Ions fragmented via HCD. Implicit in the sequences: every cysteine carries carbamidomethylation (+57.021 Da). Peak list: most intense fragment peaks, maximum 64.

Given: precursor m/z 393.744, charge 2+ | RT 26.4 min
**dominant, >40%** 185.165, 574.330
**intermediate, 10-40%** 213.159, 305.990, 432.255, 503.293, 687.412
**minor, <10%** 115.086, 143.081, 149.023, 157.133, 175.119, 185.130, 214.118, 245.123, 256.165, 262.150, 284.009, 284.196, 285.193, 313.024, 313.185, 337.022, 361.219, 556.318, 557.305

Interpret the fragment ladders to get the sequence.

Charge 2+ and m/z 393.744 put the neutral mass of the precursor at 785.473 Da.

y ions: C-terminus first, starting mass water plus a proton (19.018):
y1 175.119: +156.101 = R
y2 262.150: +87.031 = S
y3 361.219: +99.069 = V
y4 432.255: +71.036 = A
y5 503.293: +71.038 = A
y6 574.330: +71.037 = A
y7 687.412: +113.082 = L/I
From the last y ion up to MH+: 99.07 = V

b ions: N-terminus first, starting mass one proton (1.007):
b2 213.159: +212.152 = possibly L/I + V
b3 284.196: +71.037 = A

The matched peptide is VLAAAVSR, calculated mass 785.476 Da. The ladders do not distinguish L from I.

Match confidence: high, 99%
Interpreted peaks: y6+ at 574.330, a2+ at 185.165, y5+ at 503.293, b2+ at 213.159, y4+ at 432.255, y7+ at 687.412, y3+ at 361.219, b3+ at 284.196, y1+ at 175.119, internal-LA at 185.130, internal-AAA at 214.118, y2+ at 262.150, y2-NH3+ at 245.123, internal-AAAV at 313.185, y6-NH3+ at 557.305, y6-H2O+ at 556.318, internal-LA-CO at 157.133, internal-AA at 143.081, internal-AA-CO at 115.086, internal-LAA at 256.165